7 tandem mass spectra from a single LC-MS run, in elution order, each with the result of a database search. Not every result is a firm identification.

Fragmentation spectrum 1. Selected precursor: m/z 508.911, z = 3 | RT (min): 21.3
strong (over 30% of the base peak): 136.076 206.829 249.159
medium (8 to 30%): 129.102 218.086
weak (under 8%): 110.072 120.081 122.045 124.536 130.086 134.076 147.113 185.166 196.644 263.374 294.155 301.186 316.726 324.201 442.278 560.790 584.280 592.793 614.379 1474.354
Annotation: no ion series assigned
Candidates, best first: no confident match

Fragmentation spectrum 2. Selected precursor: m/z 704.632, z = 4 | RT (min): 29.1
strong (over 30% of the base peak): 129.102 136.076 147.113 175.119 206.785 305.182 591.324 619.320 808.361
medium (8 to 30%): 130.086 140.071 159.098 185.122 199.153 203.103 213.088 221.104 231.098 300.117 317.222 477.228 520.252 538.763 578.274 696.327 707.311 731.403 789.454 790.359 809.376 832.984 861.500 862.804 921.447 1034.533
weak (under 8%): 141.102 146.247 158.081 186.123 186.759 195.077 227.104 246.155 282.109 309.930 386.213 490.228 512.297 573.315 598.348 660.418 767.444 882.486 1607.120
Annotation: y1 at 147.11; y3 at 305.18; y5 at 477.23; y6 at 578.27; y7 at 707.31; y8 at 808.36; y9 at 921.45; y10 at 1034.53; b2 at 231.10; y1-H2O at 129.10; y1-NH3 at 130.09; y8-H2O at 790.36; b2-H2O at 213.09; b3-H2O at 300.12; b10-NH3(2+) at 520.25; b17-H2O(2+) at 882.49; a2 at 203.10
Candidates, best first:
- ETSVAVRPSEKGVVDKVIITETGDGTK (confidence 90%)
Molecular formula: C120H207N33O44
Bonds covered: 9 of 26
Source protein: DNA-directed RNA polymerase subunit beta (PF1564, Q8U0M3)

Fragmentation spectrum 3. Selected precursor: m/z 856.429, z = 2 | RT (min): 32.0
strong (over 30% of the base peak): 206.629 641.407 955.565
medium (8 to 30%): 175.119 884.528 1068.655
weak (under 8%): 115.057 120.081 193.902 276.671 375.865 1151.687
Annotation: y1 at 175.12; y6 at 641.41; y9 at 884.53; y10 at 955.57; y11 at 1068.66; y12-CH4SO at 1151.69; imm. F at 120.08
Candidates, best first:
- SDFM[+15.9949]M[+15.9949]IAGSVPGAIKR (confidence 90%)
Molecular formula: C73H122N20O23S2
Bonds covered: 5 of 15
Source protein: Large ribosomal subunit protein uL3 (rpl3, Q8TZZ8)

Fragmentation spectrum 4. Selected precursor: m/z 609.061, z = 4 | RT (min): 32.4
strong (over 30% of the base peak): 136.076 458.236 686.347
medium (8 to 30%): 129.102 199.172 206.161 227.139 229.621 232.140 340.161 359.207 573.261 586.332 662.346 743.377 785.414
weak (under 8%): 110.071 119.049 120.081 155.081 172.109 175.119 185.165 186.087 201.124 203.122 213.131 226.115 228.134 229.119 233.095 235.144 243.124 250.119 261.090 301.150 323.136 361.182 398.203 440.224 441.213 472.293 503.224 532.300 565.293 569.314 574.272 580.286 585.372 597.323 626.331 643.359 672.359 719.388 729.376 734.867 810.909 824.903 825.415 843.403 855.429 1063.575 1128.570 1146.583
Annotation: y1 at 175.12; y2 at 232.14; y3 at 361.18; y4 at 458.24; y4(2+) at 229.62; y5 at 573.26; y6 at 686.35; y7 at 785.41; b3 at 359.21; b4 at 472.29; b5 at 586.33; b6 at 643.36; b8 at 855.43; b10 at 1146.58; b14(2+) at 743.38; b15(2+) at 824.90; y4-H2O at 440.22; y4-NH3 at 441.21; b4-NH3(2+) at 228.13; b5-NH3 at 569.31; b6-NH3 at 626.33; b10-H2O at 1128.57; b10-NH3(2+) at 565.29; b14-NH3(2+) at 734.87; int. GP at 155.08; int. AN at 186.09; int. ID-CO at 201.12; int. ID at 229.12; int. PGAN at 340.16; int. GPDK at 398.20; int. PGANY at 503.22; imm. Y at 136.08
Candidates, best first:
- KMVLNGPDKYPGANYVIDPEGR (confidence 99%)
Molecular formula: C108H169N29O33S
Bonds covered: 14 of 21

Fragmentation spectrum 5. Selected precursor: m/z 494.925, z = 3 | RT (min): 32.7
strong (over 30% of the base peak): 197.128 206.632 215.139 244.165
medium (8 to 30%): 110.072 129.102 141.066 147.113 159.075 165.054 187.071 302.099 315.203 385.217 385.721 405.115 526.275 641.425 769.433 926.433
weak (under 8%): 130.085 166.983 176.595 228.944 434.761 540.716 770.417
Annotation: y1 at 147.11; y2 at 244.17; y3 at 315.20; y7 at 769.43; y7(2+) at 385.22; y8(2+) at 434.76; y1-H2O at 129.10; y1-NH3 at 130.09; a2 at 215.14; int. DAD at 302.10; imm. H at 110.07
Candidates, best first:
- ELADADVHGFLAPK (confidence 90%)
Molecular formula: C67H103N17O21
Bonds covered: 5 of 13

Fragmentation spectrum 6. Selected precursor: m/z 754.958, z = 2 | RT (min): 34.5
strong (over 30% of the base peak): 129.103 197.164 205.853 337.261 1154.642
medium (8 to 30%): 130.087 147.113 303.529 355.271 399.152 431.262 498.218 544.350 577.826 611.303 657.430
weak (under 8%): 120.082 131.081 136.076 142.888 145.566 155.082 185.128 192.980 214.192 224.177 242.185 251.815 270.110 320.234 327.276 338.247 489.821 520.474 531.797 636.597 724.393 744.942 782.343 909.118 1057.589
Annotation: y1 at 147.11; y5 at 431.26; y6 at 544.35; y7 at 657.43; y11 at 1057.59; y12 at 1154.64; y12(2+) at 577.83; b2 at 242.19; b3 at 355.27; y1-H2O at 129.10; y1-NH3 at 130.09; b2-H2O at 224.18; b3-H2O at 337.26; b3-NH3 at 338.25; a2 at 214.19; a3 at 327.28; int. PGD at 270.11; int. PGDE at 399.15; int. PGDEV at 498.22; int. PGDEVI at 611.30
Candidates, best first:
- KLLPGDEVIIAGGVK (confidence 99%)
Molecular formula: C69H121N17O20
Bonds covered: 7 of 14
Source protein: tRNA(Ile2) 2-agmatinylcytidine synthetase TiaS (tiaS, A0A5C0XU96)

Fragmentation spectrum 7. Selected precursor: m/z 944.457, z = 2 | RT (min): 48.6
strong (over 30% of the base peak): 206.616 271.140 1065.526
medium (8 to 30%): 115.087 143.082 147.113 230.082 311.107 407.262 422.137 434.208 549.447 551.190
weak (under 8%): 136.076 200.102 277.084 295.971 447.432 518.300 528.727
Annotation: y1 at 147.11; y3 at 407.26; y9 at 1065.53; b2 at 143.08; b3 at 271.14; b4 at 434.21; y4-H2O at 518.30; a2 at 115.09; int. AQ at 200.10; int. M[+15.9949]E at 277.08; int. YM[+15.9949] at 311.11; imm. Y at 136.08
Candidates, best first:
- AAQYM[+15.9949]EISEEALEFLK (confidence 90%)
Molecular formula: C84H130N18O29S
Bonds covered: 6 of 15
Source protein: Glutamate dehydrogenase (gdhA, P80319)

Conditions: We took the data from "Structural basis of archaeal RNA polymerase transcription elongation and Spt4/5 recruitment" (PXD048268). The biological material was derived from Pyrococcus furiosus. His-tag pulldown on MagneHis beads from lysed cells, acetone precipitation, SDS-PAGE with 23 gel slices, in-gel trypsin digestion, C18 nanoLC, Q Exactive HF DDA Top30; Mascot-merged results per lane. Digestion protease: trypsin. Which instrument? Q Exactive HF.